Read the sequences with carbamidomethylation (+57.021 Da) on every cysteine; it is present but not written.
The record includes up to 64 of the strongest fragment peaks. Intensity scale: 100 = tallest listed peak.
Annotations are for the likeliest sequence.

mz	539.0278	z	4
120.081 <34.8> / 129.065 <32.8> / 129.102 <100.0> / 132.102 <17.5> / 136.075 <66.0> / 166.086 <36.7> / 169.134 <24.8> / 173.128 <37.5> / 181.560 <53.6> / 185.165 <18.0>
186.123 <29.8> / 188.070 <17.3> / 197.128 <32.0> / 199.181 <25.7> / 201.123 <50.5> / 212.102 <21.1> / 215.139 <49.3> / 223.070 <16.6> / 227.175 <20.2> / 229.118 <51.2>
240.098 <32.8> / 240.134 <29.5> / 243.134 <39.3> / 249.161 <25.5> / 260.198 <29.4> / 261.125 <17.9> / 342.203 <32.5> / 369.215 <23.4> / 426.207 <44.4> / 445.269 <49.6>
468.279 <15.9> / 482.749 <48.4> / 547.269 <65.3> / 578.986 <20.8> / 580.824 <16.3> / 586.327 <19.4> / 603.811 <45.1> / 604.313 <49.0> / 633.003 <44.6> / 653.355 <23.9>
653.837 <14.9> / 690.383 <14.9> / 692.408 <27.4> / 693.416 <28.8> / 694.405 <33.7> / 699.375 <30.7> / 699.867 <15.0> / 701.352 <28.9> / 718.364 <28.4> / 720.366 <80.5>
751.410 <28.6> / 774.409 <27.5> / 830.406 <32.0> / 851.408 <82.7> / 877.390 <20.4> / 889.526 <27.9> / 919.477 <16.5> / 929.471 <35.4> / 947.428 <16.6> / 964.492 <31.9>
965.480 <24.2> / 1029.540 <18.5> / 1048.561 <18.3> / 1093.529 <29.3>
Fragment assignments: 720.366 (y7) | 851.408 (y8 +M) | 426.207 (y8++) | 964.492 (y9 +I) | 482.749 (y9++) | 1093.529 (y10 +E) | 547.269 (y10++) | 603.811 (y11++ +I) | 653.355 (y12++ +V) | 774.409 (y14++ +IE) | 129.102 (y1-H2O) | 186.123 (y2-H2O) | 166.086 (y4-NH3++) | 240.098 (b2-H2O) | 830.406 (b7-H2O) | 929.471 (b8-H2O) | 342.203 (internal-IEV) | 136.075 (immonium Y) | 604.313 (y11++ 13C)
Putative peptide: EQYGKIEVIEIMTDRGSGK [fairly high, 90%]
Modifications: none | Molecular formula: C92H153N25O32S | Precursor mass error: -0.6 ppm | Bond coverage: 7 of 18 | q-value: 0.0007 | Neutral mass: 2152.082 Da | Specificity: one end was not made by the enzyme

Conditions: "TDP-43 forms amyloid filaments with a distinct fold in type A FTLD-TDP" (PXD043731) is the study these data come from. The origin of the sample is Homo sapiens. The digesting enzyme was chymotrypsin. Peptides were fragmented with HCD and the spectra were recorded on Orbitrap Eclipse.